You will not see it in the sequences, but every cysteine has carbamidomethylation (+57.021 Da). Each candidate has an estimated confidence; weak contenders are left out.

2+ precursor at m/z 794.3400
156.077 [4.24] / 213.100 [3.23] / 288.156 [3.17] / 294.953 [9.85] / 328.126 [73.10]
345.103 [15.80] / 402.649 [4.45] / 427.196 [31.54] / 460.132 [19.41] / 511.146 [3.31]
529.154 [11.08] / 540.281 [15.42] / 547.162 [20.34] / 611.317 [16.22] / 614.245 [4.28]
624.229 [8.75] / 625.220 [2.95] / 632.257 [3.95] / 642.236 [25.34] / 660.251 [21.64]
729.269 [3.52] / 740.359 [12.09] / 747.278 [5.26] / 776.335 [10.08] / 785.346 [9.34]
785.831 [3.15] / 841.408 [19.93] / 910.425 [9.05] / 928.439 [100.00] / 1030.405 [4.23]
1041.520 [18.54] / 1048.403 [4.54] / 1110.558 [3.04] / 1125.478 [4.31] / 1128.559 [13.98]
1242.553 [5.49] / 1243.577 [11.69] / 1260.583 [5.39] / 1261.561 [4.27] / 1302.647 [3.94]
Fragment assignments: 156.077 y1 +H, 213.100 y2 +G, 328.126 y3 +N[Deamidated], 427.196 y4 +V, 540.281 y5 +L, 611.317 y6 +A, 740.359 y7 +E, 841.408 y8 +T, 928.439 y9 +S, 1041.520 y10 +I, 1128.559 y11 +S, 1243.577 y12 +D, 345.103 b4, 460.132 b5 +D, 547.162 b6 +S, 660.251 b7 +I, 747.278 b8 +S, 1048.403 b11 +TEA, 1260.583 b13 +LV, 910.425 y9-18, 1110.558 y11-18, 529.154 b6-18, 642.236 b7-18, 729.269 b8-18, 1030.405 b11-18, 1242.553 b13-18, 632.257 a7, 785.346 precursor-18^2+, 785.831 precursor-17^2+, 288.156 internal SIS
Peptide call: DGGDDSISTEALVN[Deamidated]GH, high
Mods: deamidation on N14
Elemental formula: C63H98N18O30
Monoisotopic mass: 1586.6696 Da
Precursor mass error: -2.6 ppm
Bond coverage: 12 of 15
Taxon: Homo sapiens
Precursor neutral mass: 1586.665 Da
Stretches of unproven order: D1-D4

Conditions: Source species: Homo sapiens. Tandem mass spectra were obtained by HCD.